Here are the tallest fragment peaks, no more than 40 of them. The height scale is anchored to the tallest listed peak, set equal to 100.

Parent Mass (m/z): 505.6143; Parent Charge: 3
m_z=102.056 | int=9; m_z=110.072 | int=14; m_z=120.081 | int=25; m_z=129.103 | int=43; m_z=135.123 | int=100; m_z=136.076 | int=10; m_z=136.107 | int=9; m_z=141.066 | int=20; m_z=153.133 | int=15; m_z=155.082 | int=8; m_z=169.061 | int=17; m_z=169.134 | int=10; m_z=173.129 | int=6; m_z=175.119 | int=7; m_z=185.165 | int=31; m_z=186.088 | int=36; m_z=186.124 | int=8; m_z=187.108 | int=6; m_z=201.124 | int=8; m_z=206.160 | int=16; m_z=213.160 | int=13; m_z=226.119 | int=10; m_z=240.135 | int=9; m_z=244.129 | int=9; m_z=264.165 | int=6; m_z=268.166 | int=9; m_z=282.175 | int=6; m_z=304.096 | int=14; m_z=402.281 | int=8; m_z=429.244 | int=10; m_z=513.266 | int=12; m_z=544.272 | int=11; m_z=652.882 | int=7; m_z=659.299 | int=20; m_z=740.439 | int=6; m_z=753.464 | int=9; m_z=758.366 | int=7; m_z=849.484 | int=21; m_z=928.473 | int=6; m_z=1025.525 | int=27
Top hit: ANVAK[Label:13C(6)]PGLVDDFEK[Label:13C(6)]
Estimated confidence: confident
Also possible: none
Formula: C55[13C]12H107N17O22; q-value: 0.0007; Protein: ATP synthase peripheral stalk subunit d, mitochondrial (Atp5pd, Q9DCX2); Organism: Mus musculus; Observed mass: 1513.821 Da; Order not shown by the fragments: A1-N2, V3-K5, G7-L8
Peak annotations: 153.133 y1 | 282.175 y2 | 429.244 y3 | 544.272 y4 | 659.299 y5 | 758.366 y6 | 928.473 y8 | 1025.525 y9 | 513.266 y9++ | 186.088 b2 | 135.123 y1-H2O | 136.107 y1-NH3 | 264.165 y2-H2O | 169.061 b2-NH3 | 740.439 b8-NH3 | 268.166 int. PGL | 402.281 int. VAK[Label:13C(6)]P | 102.056 imm E | 120.081 imm F

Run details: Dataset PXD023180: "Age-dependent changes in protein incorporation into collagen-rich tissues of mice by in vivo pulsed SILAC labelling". Taxon: Mus musculus. Conditions of this sample: treatment: pulsed SILAC heavy lysine diet. Digestion was done with trypsin. The technique used to fragment the peptides was HCD.